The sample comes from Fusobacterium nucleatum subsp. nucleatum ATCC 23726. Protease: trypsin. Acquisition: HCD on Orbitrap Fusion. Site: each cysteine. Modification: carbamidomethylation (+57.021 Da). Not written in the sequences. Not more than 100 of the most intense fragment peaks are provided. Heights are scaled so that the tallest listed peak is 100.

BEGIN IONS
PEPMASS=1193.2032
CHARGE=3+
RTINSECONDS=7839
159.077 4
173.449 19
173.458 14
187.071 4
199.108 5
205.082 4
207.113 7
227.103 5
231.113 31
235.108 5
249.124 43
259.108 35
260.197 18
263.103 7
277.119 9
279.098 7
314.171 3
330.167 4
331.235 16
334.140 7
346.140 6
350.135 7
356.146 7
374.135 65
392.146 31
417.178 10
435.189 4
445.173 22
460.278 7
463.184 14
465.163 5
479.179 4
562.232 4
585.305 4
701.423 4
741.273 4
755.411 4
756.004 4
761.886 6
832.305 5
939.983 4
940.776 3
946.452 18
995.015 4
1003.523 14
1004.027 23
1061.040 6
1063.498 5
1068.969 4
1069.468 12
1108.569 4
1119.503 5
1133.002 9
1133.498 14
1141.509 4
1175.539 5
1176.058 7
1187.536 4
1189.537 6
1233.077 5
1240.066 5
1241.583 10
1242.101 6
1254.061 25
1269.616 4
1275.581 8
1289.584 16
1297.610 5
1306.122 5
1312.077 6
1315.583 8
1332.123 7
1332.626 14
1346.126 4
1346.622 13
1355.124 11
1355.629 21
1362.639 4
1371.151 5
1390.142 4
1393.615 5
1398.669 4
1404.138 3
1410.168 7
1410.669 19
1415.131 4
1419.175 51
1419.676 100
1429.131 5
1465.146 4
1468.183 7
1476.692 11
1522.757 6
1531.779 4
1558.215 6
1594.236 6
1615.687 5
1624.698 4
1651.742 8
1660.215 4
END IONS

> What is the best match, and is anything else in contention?
EFDAYDPEEMTEDVIRDREEMFEQLEALK
P(correct): 99%
Other candidates: none close

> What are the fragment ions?
y2+ = 260.20, y3+ = 331.24, y4+ = 460.28, y6+ = 701.42, y9+ = 1108.57, y12+ = 1522.76, y12++ = 761.89, y16++ = 1003.52, y17++ = 1061.04, y21++ = 1306.12, y23++ = 1419.18, y24++ = 1476.69, y25++ = 1558.22, b2+ = 277.12, b3+ = 392.15, b4+ = 463.18, b6+ = 741.27, y16-NH3++ = 995.02, y20-NH3++ = 1233.08, y21-NH3++ = 1297.61, y23-H2O++ = 1410.17, y23-NH3++ = 1410.67, y24-NH3++ = 1468.18, b2-H2O+ = 259.11, b3-H2O+ = 374.14, b4-H2O+ = 445.17, b26-NH3++ = 1615.69, a2+ = 249.12, a4+ = 435.19, prec-NH3+++ = 1187.54, int(DA-CO) = 159.08, int(DA) = 187.07, int(PE-CO) = 199.11, int(AY-CO) = 207.11, int(PE) = 227.10, int(AY) = 235.11, int(FD) = 263.10, int(YD) = 279.10, int(LEA) = 314.17, int(FDA) = 334.14, int(DAY) = 350.14, int(PEE) = 356.15, int(DAYD) = 465.16, y16++ M+1 = 1004.03, y23++ M+1 = 1419.68

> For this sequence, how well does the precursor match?
The error is -1.0 ppm relative to the theoretical m/z of 1193.2044.

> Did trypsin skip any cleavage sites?
Count: 2. Location: after R16 and R18.

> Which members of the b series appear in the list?
b2, b3, b4 and b6.

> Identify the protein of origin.
Formate acetyltransferase (pflB, D5RDZ7), residues 191 to 219.